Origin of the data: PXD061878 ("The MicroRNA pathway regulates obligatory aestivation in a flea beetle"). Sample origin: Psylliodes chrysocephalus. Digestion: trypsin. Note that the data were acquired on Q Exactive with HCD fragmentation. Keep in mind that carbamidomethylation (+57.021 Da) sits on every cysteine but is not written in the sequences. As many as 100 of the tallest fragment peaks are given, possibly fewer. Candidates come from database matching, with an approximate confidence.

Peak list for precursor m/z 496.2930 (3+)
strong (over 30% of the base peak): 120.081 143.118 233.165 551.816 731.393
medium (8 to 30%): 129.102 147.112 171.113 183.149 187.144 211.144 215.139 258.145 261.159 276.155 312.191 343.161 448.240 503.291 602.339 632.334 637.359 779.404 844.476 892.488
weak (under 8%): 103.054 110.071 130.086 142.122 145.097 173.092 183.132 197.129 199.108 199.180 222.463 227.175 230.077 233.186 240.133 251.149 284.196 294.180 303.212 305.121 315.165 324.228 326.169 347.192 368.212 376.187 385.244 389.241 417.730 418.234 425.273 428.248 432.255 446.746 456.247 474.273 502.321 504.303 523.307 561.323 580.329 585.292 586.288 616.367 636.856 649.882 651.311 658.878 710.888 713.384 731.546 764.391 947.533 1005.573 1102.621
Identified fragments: {"imm F": 120.081, "a(2)": 143.118, "y(9)++": 551.816, "y(6)": 779.404, "y(7)": 892.488, "int. PI-CO": 183.149, "int. PI": 211.144, "b(2)": 171.113, "y(10)++": 602.339, "int. IT-CO": 187.144, "int. IT": 215.139, "y(4)": 503.291, "int. ITP": 312.191, "y(5)": 632.334, "y(1)": 147.112, "y(1)-H2O": 129.102, "y(9)": 1102.621, "y(8)": 1005.573, "int. PII": 324.228, "y(1)-NH3": 130.086, "int. TP": 199.108, "int. LI-CO": 199.180, "y(7)++": 446.746, "y(2)": 303.212, "b(3)": 284.196, "int. LITP": 425.273, "y(11)++": 658.878, "int. ITP-H2O": 294.180, "int. LI": 227.175, "b(4)": 385.244, "y(3)": 432.255, "y(11)-H2O++": 649.882, "int. IT-H2O": 197.129}
Peptide call: GLITPIIFEAERK
Match probability: 99%
Next best: none
PTMs: none | Chemical formula: C69H115N17O19 | Theoretical neutral mass: 1485.8555 Da | Error: +1.1 ppm | Matched intensity: 59% | Cleavages seen: 11 of 12 | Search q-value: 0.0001 | Protein match: dihydrolipoyllysine-residue acetyltransferase (PSYICH_LOCUS13433, A0A9P0D801) | Position in protein: 379-391 | Neutral mass: 1485.857 Da | Order not fixed by the main ion series: G1-L2
Likely co-fragmented peptide: FLDNLLEK [z=2] - b(2) 261.159, y(2) 276.155, b(3) 376.187, y(3) 389.241, y(4) 502.321, y(5) 616.367, y(6) 731.393, y(7) 844.476